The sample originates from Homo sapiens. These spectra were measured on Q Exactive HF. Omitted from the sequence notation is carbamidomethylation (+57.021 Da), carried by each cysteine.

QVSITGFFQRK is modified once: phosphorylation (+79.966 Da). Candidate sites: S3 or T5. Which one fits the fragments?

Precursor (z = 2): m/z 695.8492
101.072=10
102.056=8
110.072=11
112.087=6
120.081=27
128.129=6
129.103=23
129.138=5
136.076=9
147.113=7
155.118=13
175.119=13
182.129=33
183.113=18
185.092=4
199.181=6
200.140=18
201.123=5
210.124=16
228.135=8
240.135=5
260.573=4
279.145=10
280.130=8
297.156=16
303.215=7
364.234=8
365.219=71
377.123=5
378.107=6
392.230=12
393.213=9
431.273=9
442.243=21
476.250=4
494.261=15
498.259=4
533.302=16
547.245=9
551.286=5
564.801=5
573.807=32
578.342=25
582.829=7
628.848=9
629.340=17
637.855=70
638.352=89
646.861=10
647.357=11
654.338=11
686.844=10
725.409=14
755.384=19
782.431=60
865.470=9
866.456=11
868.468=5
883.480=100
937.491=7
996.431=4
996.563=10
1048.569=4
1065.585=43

Ion(s) y7²⁺ at 442.243, y7 at 883.480 and y8 at 996.563: match for S3, no match for T5. site: S3 | peptide: QVS[Phospho]ITGFFQRK.

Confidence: very high
Fragment assignments:
mz,ion
101.072,a1
112.087,imm R-NH3
120.081,imm F
129.103,y1-H2O
147.113,y1
200.140,a2
210.124,b2-H2O
228.135,b2
297.156,b3-H3PO4
303.215,y2
377.123,b3-H2O
378.107,b3-NH3
431.273,y3
442.243,y7²⁺
533.302,y9-H3PO4²⁺
573.807,b10-H3PO4²⁺
578.342,y4
582.829,y10-H3PO4²⁺
646.861,parent-H3PO4²⁺
647.357,parent-H3PO4²⁺+i
686.844,parent-H2O²⁺
725.409,y5
782.431,y6
865.470,y7-H2O
866.456,y7-NH3
883.480,y7
996.563,y8
1065.585,y9-H3PO4